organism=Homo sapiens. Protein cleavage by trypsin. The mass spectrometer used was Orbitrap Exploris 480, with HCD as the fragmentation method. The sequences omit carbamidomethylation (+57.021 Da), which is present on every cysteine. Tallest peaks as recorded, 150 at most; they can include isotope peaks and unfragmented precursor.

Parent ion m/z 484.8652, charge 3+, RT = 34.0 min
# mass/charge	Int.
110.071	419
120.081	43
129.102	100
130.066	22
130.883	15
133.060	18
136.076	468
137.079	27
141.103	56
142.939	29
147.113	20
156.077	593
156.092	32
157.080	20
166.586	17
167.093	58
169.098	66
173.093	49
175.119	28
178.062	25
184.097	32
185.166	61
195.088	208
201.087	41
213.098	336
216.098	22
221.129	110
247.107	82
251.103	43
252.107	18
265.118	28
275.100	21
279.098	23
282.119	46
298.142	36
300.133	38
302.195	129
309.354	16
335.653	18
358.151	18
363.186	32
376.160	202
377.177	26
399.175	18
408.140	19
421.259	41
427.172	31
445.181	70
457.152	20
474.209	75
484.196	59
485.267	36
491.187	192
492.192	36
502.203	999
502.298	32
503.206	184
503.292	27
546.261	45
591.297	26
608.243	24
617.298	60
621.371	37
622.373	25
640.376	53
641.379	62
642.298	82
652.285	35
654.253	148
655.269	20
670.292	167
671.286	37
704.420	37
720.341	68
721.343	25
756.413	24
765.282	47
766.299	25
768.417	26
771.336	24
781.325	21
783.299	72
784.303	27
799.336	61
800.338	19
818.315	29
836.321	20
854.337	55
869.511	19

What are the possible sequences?
#1 HGSYGPAEYDYGH 99%

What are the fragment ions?
110.07 is Imm-H | 136.08 is Imm-Y | 137.08 is Imm-Y M+1 | 141.10 is internal PA-CO | 156.08 is y1 | 157.08 is y1 M+1 | 167.09 is a2 | 169.10 is internal PA | 173.09 is internal AE-CO | 195.09 is b2 | 201.09 is internal AE | 213.10 is y2 | 251.10 is internal SY | 252.11 is internal SY M+1 | 279.10 is internal YD | 282.12 is b3 | 298.14 is internal PAE | 300.13 is b6^2 | 335.65 is b7^2 | 358.15 is y3-H2O | 376.16 is y3 | 408.14 is internal EYD | 427.17 is b4-H2O | 445.18 is b4 | 474.21 is a5 | 491.19 is y4 | 492.19 is y4 M+1 | 502.20 is b5 | 503.21 is b5 M+1 | 642.30 is a7 | 652.29 is b7-H2O | 654.25 is y5 | 670.29 is b7 | 765.28 is y6-H2O | 771.34 is a8 | 781.33 is b8-H2O | 783.30 is y6 | 784.30 is y6 M+1 | 799.34 is b8 | 800.34 is b8 M+1 | 836.32 is y7-H2O | 854.34 is y7

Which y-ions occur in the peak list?
y1, y2, y3, y4, y5, y6 and y7.

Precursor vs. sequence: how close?
The m/z should be 484.8653 in theory, so the error is -0.3 ppm.

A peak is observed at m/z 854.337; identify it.
Ion: y7. m/z: 854.337. Corresponds to the last 7 residues (AEYDYGH), charge 1+.

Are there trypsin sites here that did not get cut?
No missed sites.